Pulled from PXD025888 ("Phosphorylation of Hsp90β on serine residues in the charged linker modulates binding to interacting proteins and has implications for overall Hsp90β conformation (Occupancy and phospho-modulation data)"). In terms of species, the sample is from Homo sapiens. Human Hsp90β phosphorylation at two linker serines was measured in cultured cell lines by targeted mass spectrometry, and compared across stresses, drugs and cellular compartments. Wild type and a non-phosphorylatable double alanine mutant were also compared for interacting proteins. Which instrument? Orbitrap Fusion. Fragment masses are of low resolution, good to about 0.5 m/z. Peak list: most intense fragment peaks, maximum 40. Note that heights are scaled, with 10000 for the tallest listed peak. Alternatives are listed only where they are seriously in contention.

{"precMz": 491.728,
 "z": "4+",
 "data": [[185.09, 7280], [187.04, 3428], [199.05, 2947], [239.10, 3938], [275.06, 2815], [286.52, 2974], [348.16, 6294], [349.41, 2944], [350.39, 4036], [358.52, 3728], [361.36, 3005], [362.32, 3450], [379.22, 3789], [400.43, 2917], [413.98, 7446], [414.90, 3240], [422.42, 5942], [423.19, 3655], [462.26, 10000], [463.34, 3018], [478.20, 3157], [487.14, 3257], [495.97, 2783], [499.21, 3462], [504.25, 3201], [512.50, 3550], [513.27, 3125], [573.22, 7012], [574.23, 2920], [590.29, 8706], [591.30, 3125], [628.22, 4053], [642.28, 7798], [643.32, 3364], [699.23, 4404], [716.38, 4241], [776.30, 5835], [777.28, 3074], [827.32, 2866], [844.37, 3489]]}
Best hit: QLHHEAQQSEGEQNYR(+10)
Estimated probability: 99%
Mods: a heavy SILAC label on R16; Molecular formula: C74[13C]6H120N24[15N]4O30; Share of listed intensity explained: 36%; Bonds covered: 8 of 15; Precursor neutral mass: 1962.883 Da; Order not shown by the fragments: Q1-H3, H4-A6, Q8-E10, G11-E12
Ion assignments:
185.09,y1
348.16,y2
462.26,y3
590.29,y4
776.30,y6
379.22,b3
716.38,b6
844.37,b7
827.32,b7-NH3
463.34,y3 isotope
591.30,y4 isotope
777.28,y6 isotope